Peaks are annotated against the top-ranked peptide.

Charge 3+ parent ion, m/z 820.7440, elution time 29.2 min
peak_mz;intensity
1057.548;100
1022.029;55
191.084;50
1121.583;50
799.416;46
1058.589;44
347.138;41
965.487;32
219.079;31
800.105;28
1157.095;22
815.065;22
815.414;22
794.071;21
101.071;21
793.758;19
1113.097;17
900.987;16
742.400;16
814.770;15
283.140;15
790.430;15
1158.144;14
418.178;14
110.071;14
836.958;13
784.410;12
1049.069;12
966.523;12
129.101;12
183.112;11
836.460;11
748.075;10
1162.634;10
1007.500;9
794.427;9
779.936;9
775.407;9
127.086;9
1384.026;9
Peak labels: 836.460: y13++ | 900.987: y14++ +E | 965.487: y15++ +E | 1022.029: y16++ +L | 1057.548: y17++ +A | 1121.583: y18++ +Q | 1157.095: y19++ +A | 219.079: b2 +M(+15.99)A | 347.138: b3 +Q | 418.178: b4 +A | 129.101: y1-H2O | 283.140: b3-CH4SO | 191.084: a2 | 799.416: prec-CH4SO+++ | 815.065: prec-NH3+++ | 101.071: immonium Q | 110.071: immonium H | 836.958: y13++ isotope
Possible sequences:
1) M(+15.99)AQALEELRSQHDEQVRLYK - very likely, 90%
Modifications: oxidation on M1
Calculated monoisotopic mass: 2459.2227 Da
Error: -5.1 ppm
Backbone bonds with an ion: 7 of 19
From protein: Lamin-B2 (LMNB2, Q03252)
Protein's organism: Homo sapiens
Order not fixed by the main ion series: L8-K20

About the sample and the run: Sample: Homo sapiens. Protease for the digest: trypsin. Fragmentation method: HCD.